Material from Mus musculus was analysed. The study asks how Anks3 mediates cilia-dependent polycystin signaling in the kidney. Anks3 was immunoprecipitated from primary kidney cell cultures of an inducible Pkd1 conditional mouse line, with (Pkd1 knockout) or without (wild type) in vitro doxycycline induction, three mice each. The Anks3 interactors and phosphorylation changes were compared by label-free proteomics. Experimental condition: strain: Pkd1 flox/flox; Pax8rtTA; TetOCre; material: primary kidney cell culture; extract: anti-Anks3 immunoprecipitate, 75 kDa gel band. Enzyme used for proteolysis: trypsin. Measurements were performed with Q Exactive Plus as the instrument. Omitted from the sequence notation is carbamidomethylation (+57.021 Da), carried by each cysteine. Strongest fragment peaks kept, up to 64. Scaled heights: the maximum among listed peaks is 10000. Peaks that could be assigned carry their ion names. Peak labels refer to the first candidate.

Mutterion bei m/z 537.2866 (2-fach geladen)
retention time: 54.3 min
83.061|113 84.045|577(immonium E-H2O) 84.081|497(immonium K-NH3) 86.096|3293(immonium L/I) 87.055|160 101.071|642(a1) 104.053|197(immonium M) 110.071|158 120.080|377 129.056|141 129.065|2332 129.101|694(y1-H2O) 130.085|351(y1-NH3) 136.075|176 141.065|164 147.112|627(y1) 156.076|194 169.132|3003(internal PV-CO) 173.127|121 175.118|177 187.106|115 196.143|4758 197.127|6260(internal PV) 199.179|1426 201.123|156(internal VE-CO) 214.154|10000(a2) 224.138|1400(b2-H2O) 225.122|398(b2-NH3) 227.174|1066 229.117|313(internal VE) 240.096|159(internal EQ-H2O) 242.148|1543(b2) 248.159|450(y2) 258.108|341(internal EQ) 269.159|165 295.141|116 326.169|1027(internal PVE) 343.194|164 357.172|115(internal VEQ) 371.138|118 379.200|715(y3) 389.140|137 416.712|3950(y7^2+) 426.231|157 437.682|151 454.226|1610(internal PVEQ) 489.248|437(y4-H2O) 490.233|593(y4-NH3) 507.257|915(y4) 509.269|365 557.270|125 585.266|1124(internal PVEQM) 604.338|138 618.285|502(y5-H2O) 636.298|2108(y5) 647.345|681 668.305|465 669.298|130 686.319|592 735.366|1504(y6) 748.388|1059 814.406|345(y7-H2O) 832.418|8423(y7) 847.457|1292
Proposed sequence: QIPVEQMTK
Assignment confidence: firm
Modifications: none; Chemical formula: C46H80N12O15S; Theoretical neutral mass: 1072.5587 Da; Matched intensity: 76%; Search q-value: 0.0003; Protein: Serine/threonine-protein kinase Nek8 (Nek8, Q91ZR4); Protein positions: 34-42; Species: Mus musculus; Observed mass: 1072.559 Da; Residues the ladder does not order: Q1-I2